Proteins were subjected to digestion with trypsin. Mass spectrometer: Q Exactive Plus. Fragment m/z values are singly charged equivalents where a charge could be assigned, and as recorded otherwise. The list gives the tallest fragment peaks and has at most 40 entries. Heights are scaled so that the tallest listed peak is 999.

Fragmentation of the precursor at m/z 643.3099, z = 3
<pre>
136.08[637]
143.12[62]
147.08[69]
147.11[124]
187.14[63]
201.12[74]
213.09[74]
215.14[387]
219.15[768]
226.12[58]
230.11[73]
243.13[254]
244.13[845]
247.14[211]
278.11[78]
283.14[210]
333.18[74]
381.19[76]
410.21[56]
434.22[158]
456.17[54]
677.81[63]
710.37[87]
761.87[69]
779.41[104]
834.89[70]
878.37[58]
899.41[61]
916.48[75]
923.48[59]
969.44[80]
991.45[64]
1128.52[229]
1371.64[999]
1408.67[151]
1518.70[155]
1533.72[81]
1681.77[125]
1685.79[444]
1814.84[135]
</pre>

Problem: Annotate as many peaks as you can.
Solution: y1 +Q at 147.08 | y2 +P at 244.13 | y3 +H at 381.19 | y6 +WVL at 779.41 | y7 +H at 916.48 | y11 at 1371.64 | y12 +F at 1518.70 | y13 +Y at 1681.77 | b2 +FV at 247.14 | b3 +Y at 410.21 | y2-18 at 226.12 | y11-17(2+) at 677.81 | a2 at 219.15 | int. PD at 213.09 | int. PDEN at 456.17 | Imm-Y at 136.08

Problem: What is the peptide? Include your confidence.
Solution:
#1 FVYFPDENHWVLHPQ [99%]

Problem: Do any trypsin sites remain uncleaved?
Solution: None were missed.

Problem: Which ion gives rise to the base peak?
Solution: The ion observed at m/z 1371.64 is y11. It represents the last 11 residues (PDENHWVLHPQ), charge 1+.

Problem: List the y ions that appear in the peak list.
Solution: y1, y2, y3, y6, y7, y11, y12 and y13.